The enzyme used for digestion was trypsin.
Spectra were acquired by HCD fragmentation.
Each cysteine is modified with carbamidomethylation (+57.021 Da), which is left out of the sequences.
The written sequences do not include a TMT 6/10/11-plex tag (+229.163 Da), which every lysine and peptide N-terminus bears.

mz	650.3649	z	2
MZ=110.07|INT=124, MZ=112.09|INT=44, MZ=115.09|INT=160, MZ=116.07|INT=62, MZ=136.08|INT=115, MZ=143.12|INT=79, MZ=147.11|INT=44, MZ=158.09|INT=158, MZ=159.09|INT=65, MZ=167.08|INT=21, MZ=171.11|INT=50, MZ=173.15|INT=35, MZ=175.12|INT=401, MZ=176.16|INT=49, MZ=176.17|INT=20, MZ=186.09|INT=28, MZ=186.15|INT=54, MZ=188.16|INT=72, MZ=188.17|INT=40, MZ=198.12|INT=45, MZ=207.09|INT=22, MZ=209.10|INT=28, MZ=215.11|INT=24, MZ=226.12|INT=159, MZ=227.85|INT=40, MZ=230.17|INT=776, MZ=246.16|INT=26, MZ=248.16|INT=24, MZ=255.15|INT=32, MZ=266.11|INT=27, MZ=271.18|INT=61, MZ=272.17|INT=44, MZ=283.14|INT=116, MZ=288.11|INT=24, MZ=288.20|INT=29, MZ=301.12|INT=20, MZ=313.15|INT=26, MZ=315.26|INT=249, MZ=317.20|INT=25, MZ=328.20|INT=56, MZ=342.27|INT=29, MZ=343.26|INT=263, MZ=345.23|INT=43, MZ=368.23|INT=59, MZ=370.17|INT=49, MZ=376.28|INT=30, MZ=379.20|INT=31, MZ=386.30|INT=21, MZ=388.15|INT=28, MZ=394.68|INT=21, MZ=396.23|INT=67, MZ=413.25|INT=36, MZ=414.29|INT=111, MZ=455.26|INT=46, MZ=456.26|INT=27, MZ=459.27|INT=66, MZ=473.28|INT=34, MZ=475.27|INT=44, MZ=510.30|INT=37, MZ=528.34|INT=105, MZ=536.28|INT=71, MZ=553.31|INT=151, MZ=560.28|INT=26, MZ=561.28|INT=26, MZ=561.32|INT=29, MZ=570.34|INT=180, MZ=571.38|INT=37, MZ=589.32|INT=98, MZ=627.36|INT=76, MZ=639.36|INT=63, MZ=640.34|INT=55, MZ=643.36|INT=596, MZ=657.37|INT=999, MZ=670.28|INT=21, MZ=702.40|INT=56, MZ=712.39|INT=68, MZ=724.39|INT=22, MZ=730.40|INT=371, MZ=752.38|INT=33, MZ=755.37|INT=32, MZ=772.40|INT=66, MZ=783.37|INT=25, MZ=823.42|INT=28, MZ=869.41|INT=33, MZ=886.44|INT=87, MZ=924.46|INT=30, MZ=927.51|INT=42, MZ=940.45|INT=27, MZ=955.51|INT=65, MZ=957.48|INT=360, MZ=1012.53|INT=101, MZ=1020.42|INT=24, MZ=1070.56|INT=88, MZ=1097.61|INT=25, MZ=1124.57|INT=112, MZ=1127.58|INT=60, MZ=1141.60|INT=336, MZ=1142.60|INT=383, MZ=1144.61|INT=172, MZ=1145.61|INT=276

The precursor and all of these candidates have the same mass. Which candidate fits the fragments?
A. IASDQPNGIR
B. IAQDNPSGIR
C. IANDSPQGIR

Option C.

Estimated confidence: 99%
Explained peaks:
112.09 → imm(R-NH3)
143.12 → int. GI-CO
158.09 → y1-NH3
171.11 → int. GI
175.12 → y1
186.09 → int. AN
198.12 → int. PQ-CO
226.12 → int. PQ
230.17 → intact tag
271.18 → y2-NH3
283.14 → int. PQG
288.20 → y2
301.12 → int. AND
313.15 → int. SPQ
315.26 → a1
328.20 → y3-NH3
343.26 → b1
345.23 → y3
370.17 → int. SPQG
386.30 → a2
388.15 → int. ANDS
396.23 → int. PQGI
414.29 → b2
456.26 → y4-NH3
473.28 → y4
528.34 → b3
553.31 → y5-NH3
570.34 → y5
639.36 → y6-H2O
640.34 → y6-NH3
643.36 → b4
657.37 → y6
702.40 → a5
712.39 → b5-H2O
730.40 → b5
755.37 → y7-NH3
772.40 → y7
869.41 → y8-NH3
886.44 → y8
927.51 → a7
940.45 → y9-NH3
955.51 → b7
957.48 → y9
1012.53 → b8